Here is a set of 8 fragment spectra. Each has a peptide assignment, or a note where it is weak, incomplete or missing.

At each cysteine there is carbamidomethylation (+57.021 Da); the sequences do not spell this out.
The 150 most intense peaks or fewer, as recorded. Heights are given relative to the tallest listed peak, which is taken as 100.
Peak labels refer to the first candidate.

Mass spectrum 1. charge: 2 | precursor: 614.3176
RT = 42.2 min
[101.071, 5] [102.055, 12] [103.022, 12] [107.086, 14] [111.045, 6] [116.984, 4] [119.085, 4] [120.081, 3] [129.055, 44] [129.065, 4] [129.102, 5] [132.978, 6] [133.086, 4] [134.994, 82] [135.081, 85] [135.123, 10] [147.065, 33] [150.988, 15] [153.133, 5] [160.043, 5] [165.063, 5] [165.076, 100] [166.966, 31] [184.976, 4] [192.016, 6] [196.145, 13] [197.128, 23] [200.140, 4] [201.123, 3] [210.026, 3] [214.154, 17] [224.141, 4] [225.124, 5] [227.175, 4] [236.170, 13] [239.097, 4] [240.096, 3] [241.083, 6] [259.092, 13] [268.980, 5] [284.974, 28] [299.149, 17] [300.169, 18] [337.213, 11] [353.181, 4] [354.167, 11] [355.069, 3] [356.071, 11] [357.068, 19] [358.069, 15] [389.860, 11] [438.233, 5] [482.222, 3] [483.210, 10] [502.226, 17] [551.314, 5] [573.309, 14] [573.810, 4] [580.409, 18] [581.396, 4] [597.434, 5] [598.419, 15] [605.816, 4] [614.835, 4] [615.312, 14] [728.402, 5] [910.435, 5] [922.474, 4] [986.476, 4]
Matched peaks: y1 +K[+6.0201] at 153.13; y2 +M[+15.9949] at 300.17; y4 +SD at 502.23; y6 +LL at 728.40; y8 +EE at 986.48; y1-H2O at 135.12; y2-CH4SO at 236.17; y4-CH4SO at 438.23; y5-CH4SO at 551.31; y5-H2O 2+ at 299.15; b2-H2O at 224.14; b2-NH3 at 225.12; b3-H2O at 353.18; b3-NH3 at 354.17; b4-H2O at 482.22; b4-NH3 at 483.21; b8-H2O at 910.44; a1 at 101.07; a2 at 214.15; immonium E at 102.06
Peptide matches: {"QLEELLSDM[+15.9949]K[+6.0201]": "75%"}

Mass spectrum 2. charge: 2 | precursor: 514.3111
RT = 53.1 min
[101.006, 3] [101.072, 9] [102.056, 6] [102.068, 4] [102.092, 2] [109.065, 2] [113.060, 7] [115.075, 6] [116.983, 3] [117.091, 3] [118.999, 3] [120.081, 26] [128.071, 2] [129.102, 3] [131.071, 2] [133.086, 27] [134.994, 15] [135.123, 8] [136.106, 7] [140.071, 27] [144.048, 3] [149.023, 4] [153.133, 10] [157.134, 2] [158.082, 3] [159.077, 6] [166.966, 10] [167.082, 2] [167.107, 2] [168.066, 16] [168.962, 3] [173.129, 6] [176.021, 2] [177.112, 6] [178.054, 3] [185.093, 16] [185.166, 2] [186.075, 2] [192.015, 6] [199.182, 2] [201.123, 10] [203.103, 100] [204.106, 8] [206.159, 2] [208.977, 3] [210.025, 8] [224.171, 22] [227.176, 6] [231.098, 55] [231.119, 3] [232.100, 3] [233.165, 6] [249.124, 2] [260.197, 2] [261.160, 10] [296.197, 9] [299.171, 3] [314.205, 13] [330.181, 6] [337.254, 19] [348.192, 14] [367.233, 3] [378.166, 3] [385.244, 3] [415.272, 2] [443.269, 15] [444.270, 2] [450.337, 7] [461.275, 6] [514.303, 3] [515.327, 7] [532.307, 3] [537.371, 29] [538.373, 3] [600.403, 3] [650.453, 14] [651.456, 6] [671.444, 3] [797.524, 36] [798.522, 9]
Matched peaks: y1 +K[+6.0201] at 153.13; y2 +A at 224.17; y3 +L at 337.25; y4 +L at 450.34; y5 +S at 537.37; y6 +L at 650.45; y7 +F at 797.52; b2 +TE at 231.10; b3 +F at 378.17; y1-H2O at 135.12; y1-NH3 at 136.11; y2-H2O at 206.16; a2 at 203.10; internal-LS-CO at 173.13; internal-LL-CO at 199.18; internal-LS at 201.12; internal-LL at 227.18; internal-FL-CO at 233.17; internal-FL at 261.16; internal-LSL-H2O at 296.20; internal-LSL at 314.21; internal-FLS-H2O at 330.18; internal-FLS at 348.19; internal-SLLA at 385.24; internal-FLSL at 461.28; immonium E at 102.06; immonium F at 120.08; a2 isotope at 204.11; b2 isotope at 232.10; y5 isotope at 538.37; y6 isotope at 651.46; y7 isotope at 798.52
Peptide matches: {"TEFLSLLAK[+6.0201]": "99%"}
Mods: a heavy SILAC label on K9 | Monoisotopic mass: 1026.6057 Da

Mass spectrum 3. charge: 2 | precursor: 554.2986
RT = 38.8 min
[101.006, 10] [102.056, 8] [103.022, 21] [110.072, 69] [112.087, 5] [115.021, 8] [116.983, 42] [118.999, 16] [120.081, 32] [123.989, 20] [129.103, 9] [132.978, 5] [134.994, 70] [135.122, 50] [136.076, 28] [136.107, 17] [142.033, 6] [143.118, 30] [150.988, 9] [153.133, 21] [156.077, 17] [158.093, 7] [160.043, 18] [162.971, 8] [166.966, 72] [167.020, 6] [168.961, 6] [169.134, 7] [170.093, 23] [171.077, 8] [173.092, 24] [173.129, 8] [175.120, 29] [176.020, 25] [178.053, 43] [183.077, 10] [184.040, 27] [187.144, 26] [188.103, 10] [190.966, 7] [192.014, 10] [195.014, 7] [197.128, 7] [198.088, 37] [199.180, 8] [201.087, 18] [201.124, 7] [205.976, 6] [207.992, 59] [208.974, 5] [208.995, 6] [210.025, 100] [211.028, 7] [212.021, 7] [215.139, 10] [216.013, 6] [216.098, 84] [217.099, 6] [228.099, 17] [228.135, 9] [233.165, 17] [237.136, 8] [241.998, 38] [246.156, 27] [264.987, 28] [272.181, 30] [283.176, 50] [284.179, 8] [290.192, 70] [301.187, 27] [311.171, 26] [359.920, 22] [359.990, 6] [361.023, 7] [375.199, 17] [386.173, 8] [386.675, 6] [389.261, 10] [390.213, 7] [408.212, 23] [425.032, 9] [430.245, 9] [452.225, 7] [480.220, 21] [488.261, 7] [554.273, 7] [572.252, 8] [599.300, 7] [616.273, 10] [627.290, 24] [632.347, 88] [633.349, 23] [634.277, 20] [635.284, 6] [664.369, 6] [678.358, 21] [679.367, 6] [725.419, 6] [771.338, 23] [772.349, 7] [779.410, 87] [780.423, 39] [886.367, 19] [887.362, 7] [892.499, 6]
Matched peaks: y1 +K[+6.0201] at 153.13; y2 +H at 290.19; y3 +V at 389.26; y6 +GGE at 632.35; y7 +F at 779.41; y7 2+ at 390.21; y8 +L at 892.50; b3 +GGT at 216.10; y1-H2O at 135.12; y1-NH3 at 136.11; y2-H2O at 272.18; b3-H2O at 198.09; b4-H2O at 311.17; a3 at 188.10; immonium E at 102.06; immonium H at 110.07; immonium F at 120.08; b3 isotope at 217.10; y6 isotope at 633.35
Peptide matches: {"GGTLFGGEVHK[+6.0201]": "99%"}
Mods: a heavy SILAC label on K11 | Monoisotopic mass: 1106.5816 Da

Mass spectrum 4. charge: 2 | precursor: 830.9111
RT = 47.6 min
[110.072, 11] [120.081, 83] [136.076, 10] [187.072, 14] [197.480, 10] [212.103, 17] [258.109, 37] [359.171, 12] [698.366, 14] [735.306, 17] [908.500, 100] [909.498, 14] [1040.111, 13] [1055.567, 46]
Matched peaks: y6 at 698.37; y8 +PI at 908.50; y9 +F at 1055.57; b2 +EG at 187.07; b3 +A at 258.11; b7-H2O at 735.31; internal-NFP at 359.17; immonium F at 120.08; y8 isotope at 909.50
Peptide matches: {"EGAFSNFPISEETVK[+6.0201]": "90%"}
Mods: a heavy SILAC label on K15 | Monoisotopic mass: 1659.8087 Da

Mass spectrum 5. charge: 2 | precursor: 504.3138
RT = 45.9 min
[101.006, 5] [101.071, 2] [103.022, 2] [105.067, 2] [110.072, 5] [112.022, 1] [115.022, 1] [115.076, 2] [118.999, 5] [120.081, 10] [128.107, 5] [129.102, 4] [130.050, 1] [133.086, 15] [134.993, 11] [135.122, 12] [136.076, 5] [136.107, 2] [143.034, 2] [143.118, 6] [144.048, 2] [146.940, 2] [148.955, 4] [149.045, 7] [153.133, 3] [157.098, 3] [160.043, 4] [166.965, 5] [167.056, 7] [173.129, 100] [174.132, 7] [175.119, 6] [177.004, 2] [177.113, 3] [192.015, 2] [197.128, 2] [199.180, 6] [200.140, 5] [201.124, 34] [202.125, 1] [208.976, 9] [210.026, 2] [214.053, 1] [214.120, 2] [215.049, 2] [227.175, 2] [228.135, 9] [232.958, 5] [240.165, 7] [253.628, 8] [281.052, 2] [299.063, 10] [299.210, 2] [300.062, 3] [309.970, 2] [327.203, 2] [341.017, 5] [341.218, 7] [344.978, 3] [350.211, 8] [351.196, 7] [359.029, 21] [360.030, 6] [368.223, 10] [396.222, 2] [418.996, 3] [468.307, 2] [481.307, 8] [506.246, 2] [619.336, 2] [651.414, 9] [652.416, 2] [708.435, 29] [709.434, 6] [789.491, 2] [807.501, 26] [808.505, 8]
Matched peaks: y1 +K[+6.0201] at 153.13; y2 +S at 240.17; y3 +Q at 368.22; y4 +L at 481.31; y6 +GL at 651.41; y7 +G at 708.44; y8 +V at 807.50; b2 +SI at 201.12; y1-H2O at 135.12; y1-NH3 at 136.11; y3-H2O at 350.21; y3-NH3 at 351.20; y8-H2O at 789.49; b5-H2O at 396.22; a2 at 173.13; internal-VG-CO at 129.10; internal-VG at 157.10; internal-LL-CO at 199.18; internal-VGG at 214.12; internal-LL at 227.18; internal-GGL at 228.14; internal-IVGG at 327.20; internal-GGLL at 341.22; immonium Q at 101.07; a2 isotope at 174.13; b2 isotope at 202.13; y6 isotope at 652.42; y7 isotope at 709.43; y8 isotope at 808.51
Peptide matches: {"SIVGGLLQSK[+6.0201]": "99%"}
Mods: a heavy SILAC label on K10 | Monoisotopic mass: 1006.6118 Da

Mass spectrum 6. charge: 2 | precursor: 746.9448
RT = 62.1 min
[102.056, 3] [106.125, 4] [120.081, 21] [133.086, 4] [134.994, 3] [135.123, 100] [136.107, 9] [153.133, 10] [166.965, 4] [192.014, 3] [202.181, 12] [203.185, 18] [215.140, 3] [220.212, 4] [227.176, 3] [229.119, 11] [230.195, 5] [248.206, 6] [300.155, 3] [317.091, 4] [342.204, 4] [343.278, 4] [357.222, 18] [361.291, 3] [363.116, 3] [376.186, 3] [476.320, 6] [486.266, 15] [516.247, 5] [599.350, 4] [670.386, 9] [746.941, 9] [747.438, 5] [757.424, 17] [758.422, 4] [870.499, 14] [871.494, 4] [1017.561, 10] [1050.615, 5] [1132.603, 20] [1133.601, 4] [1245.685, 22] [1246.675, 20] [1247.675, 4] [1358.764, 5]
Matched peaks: y1 +K[+6.0201] at 153.13; y3 +GF at 357.22; y4 +E at 486.27; y5 +L at 599.35; y6 +A at 670.39; y7 +S at 757.42; y8 +L at 870.50; y9 +F at 1017.56; y10 +D at 1132.60; y11 +I at 1245.69; y12 +I at 1358.76; b2 +K[+6.0201]I at 248.21; b3 +I at 361.29; b4 +D at 476.32; y1-H2O at 135.12; y1-NH3 at 136.11; b2-H2O at 230.20; b3-H2O at 343.28; a2 at 220.21; precursor 2+ at 746.94; internal-II at 227.18; internal-ID at 229.12; internal-LEG at 300.16; internal-IID at 342.20; internal-IDF at 376.19; immonium E at 102.06; immonium F at 120.08; precursor 2+ isotope at 747.44; y7 isotope at 758.42; y10 isotope at 1133.60
Peptide matches: {"K[+6.0201]IIDFLSALEGFK[+6.0201]": "99%"}
Mods: a heavy SILAC label on K1 and a heavy SILAC label on K13 | Monoisotopic mass: 1491.8740 Da

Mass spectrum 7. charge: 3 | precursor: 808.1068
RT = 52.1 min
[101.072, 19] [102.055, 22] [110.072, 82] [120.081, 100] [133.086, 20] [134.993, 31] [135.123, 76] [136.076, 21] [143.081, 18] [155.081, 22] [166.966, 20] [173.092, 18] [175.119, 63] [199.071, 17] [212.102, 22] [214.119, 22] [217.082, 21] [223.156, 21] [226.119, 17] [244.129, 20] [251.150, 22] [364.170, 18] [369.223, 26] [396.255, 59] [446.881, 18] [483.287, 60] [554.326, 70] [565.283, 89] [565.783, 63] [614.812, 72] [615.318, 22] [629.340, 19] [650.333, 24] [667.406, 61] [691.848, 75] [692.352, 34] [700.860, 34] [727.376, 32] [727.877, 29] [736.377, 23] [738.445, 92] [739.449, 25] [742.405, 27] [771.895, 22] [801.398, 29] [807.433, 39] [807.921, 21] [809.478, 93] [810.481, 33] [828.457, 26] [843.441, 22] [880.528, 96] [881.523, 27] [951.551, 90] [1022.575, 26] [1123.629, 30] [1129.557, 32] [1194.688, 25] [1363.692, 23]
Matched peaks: y4 at 396.26; y5 +S at 483.29; y6 +A at 554.33; y7 +L at 667.41; y8 +A at 738.45; y10 +AA at 880.53; y11 +A at 951.55; y12 +A at 1022.58; y13 +T at 1123.63; y14 +A at 1194.69; b5 at 629.34; b6 +I at 742.41; b10 at 1129.56; b10 2+ at 565.28; b11 2+ +V at 614.81; b12 2+ +A at 650.33; b13 2+ +T at 700.86; b14 2+ +A at 736.38; b15 2+ +A at 771.90; y1-H2O at 135.12; b13-H2O 2+ at 691.85; b14-H2O 2+ at 727.38; internal-AA at 143.08; internal-AT-H2O at 155.08; internal-AT at 173.09; internal-SE-H2O at 199.07; internal-NV at 214.12; internal-SE at 217.08; internal-ATA-H2O at 226.12; internal-ATA at 244.13; immonium E at 102.06; immonium H at 110.07; b10 2+ isotope at 565.78; b11 2+ isotope at 615.32; b13-H2O 2+ isotope at 692.35; b14-H2O 2+ isotope at 727.88; y8 isotope at 739.45
Peptide matches: {"K[+6.0201]VEHEISEGNVATAAAAALASAATK[+6.0201]": "99%"}
Mods: a heavy SILAC label on K1 and a heavy SILAC label on K25 | Monoisotopic mass: 2421.2902 Da

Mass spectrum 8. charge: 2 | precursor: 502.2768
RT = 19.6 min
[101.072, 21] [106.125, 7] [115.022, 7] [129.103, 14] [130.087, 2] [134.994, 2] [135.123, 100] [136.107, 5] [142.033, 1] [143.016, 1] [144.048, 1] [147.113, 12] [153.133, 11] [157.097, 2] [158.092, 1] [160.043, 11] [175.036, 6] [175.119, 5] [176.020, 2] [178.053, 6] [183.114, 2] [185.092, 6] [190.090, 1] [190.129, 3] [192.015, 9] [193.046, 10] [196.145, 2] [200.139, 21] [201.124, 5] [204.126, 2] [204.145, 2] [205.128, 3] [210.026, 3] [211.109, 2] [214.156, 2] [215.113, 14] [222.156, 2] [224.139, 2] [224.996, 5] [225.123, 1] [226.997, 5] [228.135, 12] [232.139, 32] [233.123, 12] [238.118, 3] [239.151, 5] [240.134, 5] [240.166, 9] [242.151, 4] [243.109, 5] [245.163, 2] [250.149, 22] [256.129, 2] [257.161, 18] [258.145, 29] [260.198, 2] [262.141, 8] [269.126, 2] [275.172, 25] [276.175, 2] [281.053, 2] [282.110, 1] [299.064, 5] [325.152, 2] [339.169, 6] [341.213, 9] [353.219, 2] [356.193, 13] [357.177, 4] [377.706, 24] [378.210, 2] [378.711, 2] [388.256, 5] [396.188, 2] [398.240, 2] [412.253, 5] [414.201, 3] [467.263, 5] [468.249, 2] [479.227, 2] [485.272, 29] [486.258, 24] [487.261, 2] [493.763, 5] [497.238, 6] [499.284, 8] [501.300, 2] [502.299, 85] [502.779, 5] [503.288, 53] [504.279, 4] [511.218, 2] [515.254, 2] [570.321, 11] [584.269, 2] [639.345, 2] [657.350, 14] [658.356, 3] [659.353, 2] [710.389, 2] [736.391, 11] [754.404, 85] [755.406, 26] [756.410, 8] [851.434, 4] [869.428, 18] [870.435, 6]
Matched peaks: y1 +K[+6.0201] at 153.13; y2 +S at 240.17; y3 +T at 341.21; y4 +A at 412.25; y5 +S at 499.28; y6 +A at 570.32; y7 +S at 657.35; y8 +P at 754.40; y8 2+ at 377.71; y9 +D at 869.43; b2 +K[+6.0201]D at 250.15; b9 at 851.43; y1-H2O at 135.12; y1-NH3 at 136.11; y7-H2O at 639.35; y8-H2O at 736.39; b2-H2O at 232.14; b2-NH3 at 233.12; a2 at 222.16; precursor-NH3 2+ at 493.76; internal-PSA-H2O at 238.12; internal-PSA at 256.13; internal-PSASA at 414.20; y8 2+ isotope at 378.21; y7 isotope at 658.36; y7 2nd isotope at 659.35; y8 isotope at 755.41; y8 2nd isotope at 756.41; y9 isotope at 870.44
Peptide matches: {"K[+6.0201]DPSASATSK[+6.0201]": "99%"}
Mods: a heavy SILAC label on K1 and a heavy SILAC label on K10 | Monoisotopic mass: 1002.5384 Da

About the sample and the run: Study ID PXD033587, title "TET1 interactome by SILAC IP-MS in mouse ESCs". The sample originates from Mus musculus. Sample details: material: embryonic stem cells; silac mix: Tet1 FLAG IP (light) vs empty vector IP (heavy). Proteolytic enzyme: trypsin. These are HCD spectra acquired on LTQ Orbitrap Velos.